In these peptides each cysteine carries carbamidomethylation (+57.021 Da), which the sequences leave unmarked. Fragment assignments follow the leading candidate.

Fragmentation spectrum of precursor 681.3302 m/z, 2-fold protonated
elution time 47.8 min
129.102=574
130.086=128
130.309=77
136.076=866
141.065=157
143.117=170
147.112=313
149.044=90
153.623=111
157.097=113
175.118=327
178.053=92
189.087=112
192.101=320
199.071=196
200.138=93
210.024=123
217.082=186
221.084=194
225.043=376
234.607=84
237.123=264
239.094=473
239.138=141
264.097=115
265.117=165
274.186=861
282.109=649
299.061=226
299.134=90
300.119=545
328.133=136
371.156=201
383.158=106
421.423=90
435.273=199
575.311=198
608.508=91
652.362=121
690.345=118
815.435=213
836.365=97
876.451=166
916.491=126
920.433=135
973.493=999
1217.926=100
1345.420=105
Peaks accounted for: y1 (175.118); a2 (189.087); b2-18 (199.071); b2 (217.082); y2 (274.186); b3-18 (300.119); b4-18 (371.156); y5 (575.311); y6 (690.345); y8 (876.451); y9 (973.493)
Peptide matches: {"DTTAPSVDSVDVR": "confident"}
Mods: none | Molecular formula: C55H92N16O24 | Calculated mass: 1360.6470 Da | Mass error: -0.9 ppm | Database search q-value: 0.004 | Residues whose order the peaks leave open: D1-T2, T3-A4, S6-V7, S9-D11

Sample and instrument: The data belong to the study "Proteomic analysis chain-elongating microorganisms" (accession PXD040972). The sample: organism: Clostridium kluyveri-dominated enrichment culture; material: cell pellet; medium: mineral medium. Digestion enzyme: trypsin. Setup: Q Exactive, HCD.